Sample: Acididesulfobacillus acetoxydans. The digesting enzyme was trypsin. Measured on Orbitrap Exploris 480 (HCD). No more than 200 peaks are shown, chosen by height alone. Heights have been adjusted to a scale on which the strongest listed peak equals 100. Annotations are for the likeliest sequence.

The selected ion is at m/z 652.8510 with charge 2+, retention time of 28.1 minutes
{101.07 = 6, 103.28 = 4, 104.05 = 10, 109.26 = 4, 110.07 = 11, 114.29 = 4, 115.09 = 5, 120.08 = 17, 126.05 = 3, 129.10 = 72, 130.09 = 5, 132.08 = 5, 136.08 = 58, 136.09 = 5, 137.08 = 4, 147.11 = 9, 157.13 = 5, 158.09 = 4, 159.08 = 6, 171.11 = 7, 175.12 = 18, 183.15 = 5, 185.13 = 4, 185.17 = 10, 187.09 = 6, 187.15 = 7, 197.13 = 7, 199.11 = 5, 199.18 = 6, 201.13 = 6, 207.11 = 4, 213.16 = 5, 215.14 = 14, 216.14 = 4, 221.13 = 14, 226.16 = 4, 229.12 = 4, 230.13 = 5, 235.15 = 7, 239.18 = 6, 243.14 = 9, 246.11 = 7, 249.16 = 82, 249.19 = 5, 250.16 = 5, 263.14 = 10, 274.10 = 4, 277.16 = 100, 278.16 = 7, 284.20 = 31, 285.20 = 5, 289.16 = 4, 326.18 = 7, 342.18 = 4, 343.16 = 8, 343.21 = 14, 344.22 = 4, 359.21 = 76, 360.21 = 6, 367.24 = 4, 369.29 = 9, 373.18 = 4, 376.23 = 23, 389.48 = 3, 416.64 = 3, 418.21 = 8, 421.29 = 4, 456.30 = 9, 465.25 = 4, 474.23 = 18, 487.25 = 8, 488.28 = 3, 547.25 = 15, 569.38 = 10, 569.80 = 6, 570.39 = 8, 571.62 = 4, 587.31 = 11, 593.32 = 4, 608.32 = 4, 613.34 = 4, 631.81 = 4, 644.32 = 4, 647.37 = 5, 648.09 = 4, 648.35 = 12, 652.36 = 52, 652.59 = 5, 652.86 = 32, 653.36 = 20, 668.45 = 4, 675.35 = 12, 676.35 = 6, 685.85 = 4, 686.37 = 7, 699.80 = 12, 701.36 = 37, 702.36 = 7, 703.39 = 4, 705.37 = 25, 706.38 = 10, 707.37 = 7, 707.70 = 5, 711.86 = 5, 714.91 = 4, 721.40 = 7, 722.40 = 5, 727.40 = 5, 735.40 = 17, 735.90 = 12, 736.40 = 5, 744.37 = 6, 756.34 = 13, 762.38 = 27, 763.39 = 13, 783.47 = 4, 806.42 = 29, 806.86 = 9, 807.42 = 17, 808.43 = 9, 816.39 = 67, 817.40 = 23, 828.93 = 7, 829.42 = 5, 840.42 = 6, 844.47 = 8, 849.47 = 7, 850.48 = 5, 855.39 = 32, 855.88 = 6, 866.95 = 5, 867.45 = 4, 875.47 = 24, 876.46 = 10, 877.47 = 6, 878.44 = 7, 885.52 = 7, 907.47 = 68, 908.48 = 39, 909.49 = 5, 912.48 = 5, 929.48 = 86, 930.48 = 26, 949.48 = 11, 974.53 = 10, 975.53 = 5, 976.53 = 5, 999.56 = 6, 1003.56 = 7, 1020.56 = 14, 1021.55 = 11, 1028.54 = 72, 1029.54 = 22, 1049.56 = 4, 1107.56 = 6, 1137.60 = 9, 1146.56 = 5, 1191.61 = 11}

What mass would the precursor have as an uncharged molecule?
1303.687 Da, which is the difference m/z − 1.00728 multiplied by 2.

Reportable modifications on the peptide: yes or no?
Negative.

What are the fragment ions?
175.12: y1 +R, 359.21: y3 +PS, 474.23: y4 +D, 587.31: y5 +I, 701.36: y6 +N, 816.39: y7 +D, 929.48: y8 +L, 1028.54: y9 +V, 1191.61: y10 +Y, 277.16: b2 +LY, 376.23: b3 +V, 158.09: y1-NH3, 342.18: y3-NH3, 249.16: a2, 185.17: internal-VL-CO, 201.13: internal-LD-CO, 213.16: internal-VL, 229.12: internal-LD, 235.15: internal-YV-CO, 263.14: internal-YV, 343.16: internal-LDN, 136.08: Y immonium, 137.08: Y immonium 13C, 250.16: a2 13C, 278.16: b2 13C, 360.21: y3 13C, 817.40: y7 13C, 930.48: y8 13C, 1029.54: y9 13C

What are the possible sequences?
1. LYVLDNIDPSR (near certain, 99%)
Another precursor seems to contribute: TGSIKPHTKFSGEVYVLSKEEGGR/4 at m/z 652.35, with 159.08: b2, 246.11: b3, 289.16: y3, 418.21: y4, 547.25: y5, 675.35: y6, 721.40: b7, 762.38: y7, 875.47: y8, 974.53: y9, 1137.60: y10